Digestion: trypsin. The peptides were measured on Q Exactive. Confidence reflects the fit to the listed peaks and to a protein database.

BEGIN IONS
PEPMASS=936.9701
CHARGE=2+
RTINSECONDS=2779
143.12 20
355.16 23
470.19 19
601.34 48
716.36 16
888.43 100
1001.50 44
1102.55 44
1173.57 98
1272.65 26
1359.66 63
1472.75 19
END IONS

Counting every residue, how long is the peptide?
A total of 18 residues.

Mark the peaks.
y5 at 601.34 | y6 +D at 716.36 | y8 +GD at 888.43 | y9 +L at 1001.50 | y10 +T at 1102.55 | y11 +A at 1173.57 | y12 +V at 1272.65 | y13 +S at 1359.66 | y14 +L at 1472.75

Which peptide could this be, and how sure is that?
1. EDGVLSVATLGDDGQLQR: very strong, 99%

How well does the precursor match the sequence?
Theoretical m/z = 936.9685, thus error = +1.7 ppm.

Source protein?
Galactokinase (RAM_12285, A0A9R0NUN5), residues 60 to 77.

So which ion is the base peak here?
At m/z 888.43: y8, corresponding to the last 8 residues (GDDGQLQR), charge 1+.